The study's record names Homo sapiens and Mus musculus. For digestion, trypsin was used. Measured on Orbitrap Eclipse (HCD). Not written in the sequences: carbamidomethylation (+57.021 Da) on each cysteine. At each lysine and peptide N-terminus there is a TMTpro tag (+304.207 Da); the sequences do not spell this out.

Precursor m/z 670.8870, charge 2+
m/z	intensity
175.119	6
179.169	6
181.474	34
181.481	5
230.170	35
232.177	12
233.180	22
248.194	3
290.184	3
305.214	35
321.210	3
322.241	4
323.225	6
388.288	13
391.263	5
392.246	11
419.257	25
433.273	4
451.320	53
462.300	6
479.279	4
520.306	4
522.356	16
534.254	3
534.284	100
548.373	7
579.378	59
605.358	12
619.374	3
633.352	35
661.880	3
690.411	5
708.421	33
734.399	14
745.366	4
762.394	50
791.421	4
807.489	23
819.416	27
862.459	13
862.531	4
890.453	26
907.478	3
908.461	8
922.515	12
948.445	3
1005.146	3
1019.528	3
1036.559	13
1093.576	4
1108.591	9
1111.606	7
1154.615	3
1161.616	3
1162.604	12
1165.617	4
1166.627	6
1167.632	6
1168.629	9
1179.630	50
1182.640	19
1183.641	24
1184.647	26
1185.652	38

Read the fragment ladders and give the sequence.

The precursor ion at m/z 670.8870 carries charge 2+, so its neutral mass is 1339.759 Da.

With water plus a proton (19.018) as the starting point, the y ladder from the C-terminus reads:
y1 451.320: +432.302 = K(+304.21)
y2 522.356: +71.036 = A
y3 579.378: +57.022 = G
y4 708.421: +129.043 = E
y5 807.489: +99.068 = V
y6 922.515: +115.026 = D
Delta mass, final y ion to intact peptide (MH+): 418.25 = N with the terminal +304.21

b-ion series, N-terminus onward, starting at 1.007 (a proton):
b1 419.257: +418.250 = N with the terminal +304.21
b2 534.284: +115.027 = D
b3 633.352: +99.068 = V
b4 762.394: +129.042 = E
b5 819.416: +57.022 = G
b6 890.453: +71.037 = A
Gap from the last b ion to MH+ - H2O: 432.30 = K(+304.21)

The spectrum matches NDVEGAK, whose calculated mass is 1339.759 Da.

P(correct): 0.99
Peak labels:
305.214,whole tag
391.263,a1
419.257,b1
451.320,y1
522.356,y2
534.284,b2
579.378,y3
605.358,a3
633.352,b3
661.880,precursor-H2O^2
690.411,y4-H2O
708.421,y4
734.399,a4
745.366,b4-NH3
762.394,b4
791.421,a5
807.489,y5
819.416,b5
862.459,a6
890.453,b6
922.515,y6